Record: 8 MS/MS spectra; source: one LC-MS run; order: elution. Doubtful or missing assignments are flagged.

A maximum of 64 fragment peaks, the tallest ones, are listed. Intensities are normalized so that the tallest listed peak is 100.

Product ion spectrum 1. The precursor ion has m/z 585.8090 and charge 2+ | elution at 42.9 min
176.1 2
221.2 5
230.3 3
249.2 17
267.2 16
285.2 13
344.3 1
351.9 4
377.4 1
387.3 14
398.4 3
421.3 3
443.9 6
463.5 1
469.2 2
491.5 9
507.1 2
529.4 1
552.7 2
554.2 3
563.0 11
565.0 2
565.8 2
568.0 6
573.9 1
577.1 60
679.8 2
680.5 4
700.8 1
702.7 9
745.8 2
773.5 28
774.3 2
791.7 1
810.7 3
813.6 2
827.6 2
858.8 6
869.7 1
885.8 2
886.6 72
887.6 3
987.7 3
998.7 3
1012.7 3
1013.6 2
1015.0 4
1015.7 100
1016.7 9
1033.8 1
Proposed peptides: {"[TMT6plex]-NFPNAIEH": "near certain, 99%"}
Bond coverage: 5 of 7
Fragment assignments: 267.2 is y2-H2O; 285.2 is y2; 398.4 is y3; 469.2 is y4; 491.5 is b2; 577.1 is p-H2O^2; 680.5 is y6; 702.7 is b4; 773.5 is b5; 774.3 is b5 M+1; 810.7 is y7-NH3; 858.8 is a6; 886.6 is b6; 887.6 is b6 M+1; 987.7 is a7; 998.7 is b7-NH3; 1015.7 is b7; 1016.7 is b7 M+1

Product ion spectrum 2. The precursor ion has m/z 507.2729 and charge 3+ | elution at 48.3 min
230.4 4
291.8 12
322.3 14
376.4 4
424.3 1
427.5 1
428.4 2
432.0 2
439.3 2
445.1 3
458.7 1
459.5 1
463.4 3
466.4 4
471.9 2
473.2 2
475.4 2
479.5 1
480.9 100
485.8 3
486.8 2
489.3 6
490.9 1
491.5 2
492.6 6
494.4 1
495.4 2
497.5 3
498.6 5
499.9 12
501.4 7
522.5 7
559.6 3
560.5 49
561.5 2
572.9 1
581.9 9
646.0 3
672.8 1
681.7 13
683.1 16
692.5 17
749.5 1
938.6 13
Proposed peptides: unassigned

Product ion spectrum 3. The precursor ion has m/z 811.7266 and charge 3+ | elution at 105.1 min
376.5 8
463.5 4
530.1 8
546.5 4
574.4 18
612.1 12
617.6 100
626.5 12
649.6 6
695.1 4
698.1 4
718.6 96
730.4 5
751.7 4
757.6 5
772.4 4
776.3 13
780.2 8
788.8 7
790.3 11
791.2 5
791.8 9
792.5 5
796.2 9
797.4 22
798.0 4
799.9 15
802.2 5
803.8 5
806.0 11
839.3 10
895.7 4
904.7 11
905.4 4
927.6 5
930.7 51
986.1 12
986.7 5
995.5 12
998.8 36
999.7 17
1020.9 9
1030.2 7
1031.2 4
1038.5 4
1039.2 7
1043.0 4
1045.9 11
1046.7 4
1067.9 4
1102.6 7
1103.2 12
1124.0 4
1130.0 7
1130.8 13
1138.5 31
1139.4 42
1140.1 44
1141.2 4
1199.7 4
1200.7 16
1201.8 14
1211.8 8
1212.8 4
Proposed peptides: {"[TMT6plex]-NTEPVLDSDGSYFMYSK[TMT6plex], carrying a sodium ion in place of a proton (+21.982 Da) at an undetermined site": "very likely, 90%"}
Fragment assignments: 376.5 is y1; 463.5 is y2; 546.5 is a3; 574.4 is b3; 612.1 is b9^2; 626.5 is y3; 718.6 is y10^2; 757.6 is y4; 776.3 is y11^2; 806.0 is p-H2O^3; 839.3 is b13^2; 904.7 is y5 or b14^2; 930.7 is y14^2; 986.1 is b15^2 or y15-H2O^2; 998.8 is b7; 999.7 is b7 M+1; 1020.9 is b16-H2O^2; 1045.9 is y16^2; 1211.8 is y8; 1212.8 is y8 M+1

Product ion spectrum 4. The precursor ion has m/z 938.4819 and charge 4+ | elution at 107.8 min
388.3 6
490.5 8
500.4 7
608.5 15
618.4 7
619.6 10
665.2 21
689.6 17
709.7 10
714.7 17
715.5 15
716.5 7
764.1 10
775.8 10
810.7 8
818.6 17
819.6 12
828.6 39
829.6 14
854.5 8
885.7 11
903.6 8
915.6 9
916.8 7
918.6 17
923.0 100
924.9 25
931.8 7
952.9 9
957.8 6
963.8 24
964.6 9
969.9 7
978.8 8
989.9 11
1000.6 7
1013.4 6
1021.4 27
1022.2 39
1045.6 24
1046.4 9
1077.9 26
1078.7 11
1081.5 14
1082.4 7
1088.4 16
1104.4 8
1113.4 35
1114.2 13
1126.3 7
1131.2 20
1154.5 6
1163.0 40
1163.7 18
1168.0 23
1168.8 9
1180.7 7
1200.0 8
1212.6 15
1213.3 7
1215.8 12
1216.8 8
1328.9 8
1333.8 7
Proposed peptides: {"[TMT6plex]-AAQSQLSQGDLVVAIDGVNTDTM[Oxidation]THLEAQNK[TMT6plex], carrying a sodium ion in place of a proton (+21.982 Da) at an undetermined site": "very likely, 90%"}
Fragment assignments: 490.5 is y2; 500.4 is b3; 618.4 is y3; 665.2 is b11^2; 689.6 is y4; 709.7 is y10^2; 775.8 is y19^3; 810.7 is b6-H2O; 818.6 is y5; 819.6 is y5 M+1; 828.6 is b6; 829.6 is b6 M+1; 915.6 is b7; 924.9 is b16^2; 931.8 is y6; 952.9 is y15^2; 1021.4 is y16^2; 1077.9 is y17^2; 1113.4 is y18^2; 1163.0 is y19^2; 1168.0 is b21^2; 1212.6 is y20^2; 1215.8 is b10; 1216.8 is b10 M+1; 1328.9 is b11

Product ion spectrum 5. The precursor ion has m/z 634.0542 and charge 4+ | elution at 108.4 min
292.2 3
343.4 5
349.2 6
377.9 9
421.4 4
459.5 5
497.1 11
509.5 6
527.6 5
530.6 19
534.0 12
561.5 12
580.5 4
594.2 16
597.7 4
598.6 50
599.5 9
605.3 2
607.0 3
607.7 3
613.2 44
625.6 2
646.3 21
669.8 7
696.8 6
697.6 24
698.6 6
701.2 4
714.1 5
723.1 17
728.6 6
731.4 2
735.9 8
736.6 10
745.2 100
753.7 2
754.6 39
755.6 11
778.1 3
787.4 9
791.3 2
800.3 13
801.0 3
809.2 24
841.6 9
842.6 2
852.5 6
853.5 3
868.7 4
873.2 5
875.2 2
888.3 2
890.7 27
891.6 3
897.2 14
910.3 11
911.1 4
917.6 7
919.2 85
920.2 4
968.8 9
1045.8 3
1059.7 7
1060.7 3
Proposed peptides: {"[TMT6plex]-IPSAVGYQPTLATDMGTMQER, carrying a calcium ion in place of two protons (+37.947 Da) at an undetermined site": "toss-up, 40%"}
Fragment assignments: 343.4 is b1; 377.9 is b6^2; 509.5 is b3-H2O; 527.6 is b3; 598.6 is b4; 599.5 is b4 M+1; 697.6 is b5; 698.6 is b5 M+1; 736.6 is b6-H2O or y13-NH3^2; 745.2 is y13^2; 754.6 is b6; 755.6 is b6 M+1; 809.2 is y14^2; 841.6 is b14^2; 852.5 is y7; 853.5 is y7 M+1; 890.7 is y15^2; 917.6 is b7; 919.2 is y16^2; 968.8 is y17^2; 1045.8 is b8

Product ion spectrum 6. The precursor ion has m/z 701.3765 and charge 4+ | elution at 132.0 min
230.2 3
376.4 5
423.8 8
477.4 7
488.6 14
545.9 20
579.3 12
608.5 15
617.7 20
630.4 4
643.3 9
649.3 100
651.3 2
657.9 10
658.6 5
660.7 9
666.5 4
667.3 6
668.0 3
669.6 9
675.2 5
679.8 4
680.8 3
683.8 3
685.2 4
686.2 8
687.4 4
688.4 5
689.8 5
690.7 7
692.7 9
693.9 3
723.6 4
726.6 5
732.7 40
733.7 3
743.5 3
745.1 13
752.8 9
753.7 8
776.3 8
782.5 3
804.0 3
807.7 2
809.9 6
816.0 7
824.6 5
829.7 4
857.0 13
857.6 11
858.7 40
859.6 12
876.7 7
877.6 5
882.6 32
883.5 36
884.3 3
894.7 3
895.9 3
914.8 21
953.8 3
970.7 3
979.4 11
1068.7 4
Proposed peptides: {"[TMT6plex]-SSILLDVK[TMT6plex]PWDDETDMTK[TMT6plex] with a sodium ion in place of a proton (+21.982 Da) (unlocalised)": "very likely, 90%"}
Fragment assignments: 545.9 is y7^2; 608.5 is y3; 630.4 is b4; 649.3 is y12^3; 657.9 is b8^2; 723.6 is y4; 743.5 is b5; 745.1 is y10^2; 857.0 is b11^2; 858.7 is b6; 859.6 is b6 M+1

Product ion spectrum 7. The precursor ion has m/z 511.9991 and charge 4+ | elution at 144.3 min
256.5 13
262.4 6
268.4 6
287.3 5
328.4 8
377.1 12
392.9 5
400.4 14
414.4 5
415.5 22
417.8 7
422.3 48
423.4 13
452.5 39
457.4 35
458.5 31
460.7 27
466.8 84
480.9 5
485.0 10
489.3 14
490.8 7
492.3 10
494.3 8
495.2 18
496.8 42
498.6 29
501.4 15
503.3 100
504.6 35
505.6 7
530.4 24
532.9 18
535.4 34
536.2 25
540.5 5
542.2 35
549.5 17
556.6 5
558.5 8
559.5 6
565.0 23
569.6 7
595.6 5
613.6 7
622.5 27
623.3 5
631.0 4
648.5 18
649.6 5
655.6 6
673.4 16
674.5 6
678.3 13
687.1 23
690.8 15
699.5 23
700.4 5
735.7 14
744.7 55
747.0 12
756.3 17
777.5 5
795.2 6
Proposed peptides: {"[TMT6plex]-GLGTDEDSLIEIIC[Carbamidomethyl]SR, carrying a calcium ion in place of two protons (+37.947 Da) at an undetermined site": "very likely, 90%"}
Fragment assignments: 262.4 is y2; 287.3 is b1; 400.4 is b2; 422.3 is y3; 423.4 is y3 M+1; 457.4 is b3; 535.4 is y4; 540.5 is b4-H2O; 558.5 is b4; 622.5 is y10^2; 648.5 is y5; 649.6 is y5 M+1; 655.6 is b5-H2O; 673.4 is b5; 674.5 is b5 M+1; 687.1 is y11^2; 699.5 is b11^2; 744.7 is y12^2; 756.3 is b12^2; 777.5 is y6; 795.2 is y13^2

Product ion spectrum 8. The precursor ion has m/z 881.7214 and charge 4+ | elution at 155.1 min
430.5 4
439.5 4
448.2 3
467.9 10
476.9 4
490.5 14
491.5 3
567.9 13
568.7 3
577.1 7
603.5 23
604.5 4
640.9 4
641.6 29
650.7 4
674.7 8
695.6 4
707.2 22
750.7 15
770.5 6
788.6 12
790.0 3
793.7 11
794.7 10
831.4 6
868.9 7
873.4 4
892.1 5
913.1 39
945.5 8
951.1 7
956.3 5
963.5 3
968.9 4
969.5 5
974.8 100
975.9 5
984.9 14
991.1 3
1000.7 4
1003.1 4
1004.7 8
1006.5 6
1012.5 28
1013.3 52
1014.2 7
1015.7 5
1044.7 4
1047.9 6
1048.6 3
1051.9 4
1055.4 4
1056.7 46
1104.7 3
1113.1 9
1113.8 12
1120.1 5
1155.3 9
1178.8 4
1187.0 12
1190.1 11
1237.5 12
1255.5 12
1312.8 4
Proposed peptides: {"[TMT6plex]-TVPPAVTGVTFLSGGQSEEEASINLNAINK[TMT6plex] plus a sodium ion in place of a proton (+21.982 Da), site not determined": "very likely, 90%"}
Fragment assignments: 430.5 is b2; 490.5 is y2; 491.5 is y2 M+1; 603.5 is y3; 604.5 is y3 M+1; 674.7 is y4; 695.6 is b5; 707.2 is b12^2; 750.7 is b13^2; 788.6 is y5; 956.3 is y15^2; 984.9 is y16^2; 1013.3 is y17^2; 1015.7 is y7; 1051.9 is b9; 1055.4 is b19^2; 1056.7 is y18^2; 1113.1 is y19^2; 1155.3 is b21^2; 1187.0 is y20^2; 1237.5 is y21^2; 1255.5 is b23^2

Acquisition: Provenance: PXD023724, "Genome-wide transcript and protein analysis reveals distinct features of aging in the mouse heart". Source species: Mus musculus. Recorded for this sample: strain: Diversity Outbred; material: heart; mixed in run: 10 mice of ages 6, 12 and 18 months, both sexes. The peptides result from digestion with trypsin. Spectra were recorded on Orbitrap Fusion using CID fragmentation. Fragment masses are of low resolution, good to about 0.5 m/z.